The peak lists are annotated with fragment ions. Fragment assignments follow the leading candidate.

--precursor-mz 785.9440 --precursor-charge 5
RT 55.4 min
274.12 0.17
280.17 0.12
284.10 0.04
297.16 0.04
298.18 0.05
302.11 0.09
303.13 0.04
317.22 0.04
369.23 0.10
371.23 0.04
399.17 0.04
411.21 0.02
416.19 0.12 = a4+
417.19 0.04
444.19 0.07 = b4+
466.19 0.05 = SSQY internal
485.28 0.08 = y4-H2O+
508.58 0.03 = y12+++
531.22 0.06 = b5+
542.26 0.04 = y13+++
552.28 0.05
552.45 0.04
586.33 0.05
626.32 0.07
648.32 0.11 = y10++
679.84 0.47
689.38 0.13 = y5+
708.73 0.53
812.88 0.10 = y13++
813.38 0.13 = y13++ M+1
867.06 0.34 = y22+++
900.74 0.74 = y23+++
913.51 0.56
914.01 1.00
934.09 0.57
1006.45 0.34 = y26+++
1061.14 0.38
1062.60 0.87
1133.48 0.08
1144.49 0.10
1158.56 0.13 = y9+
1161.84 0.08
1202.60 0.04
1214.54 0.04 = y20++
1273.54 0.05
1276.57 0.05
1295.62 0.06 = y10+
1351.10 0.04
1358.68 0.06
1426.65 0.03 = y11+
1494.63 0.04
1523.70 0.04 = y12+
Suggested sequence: AADWSSQYSMVTGNSRENGMETPMHENPEWEKAR
ID confidence: 90%
Alternatives: none found
Mods: none
Calculated monoisotopic mass: 3924.6890 Da
Mass error: -1.4 ppm
Bonds covered: 12 of 33
Residues the ladder does not order: A1-W4, S6-Y8, S9-V11, G13-N14, S15-E21, E26-E29, W30-R34

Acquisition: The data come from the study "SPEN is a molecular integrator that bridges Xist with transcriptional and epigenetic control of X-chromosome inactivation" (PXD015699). The sample is from Mus musculus. Experimental condition: material: nuclear extract; extract: GFP-trap immunoprecipitate. enzyme=trypsin. The peptide ions were fragmented by HCD; the mass spectrometer was Q Exactive HF-X.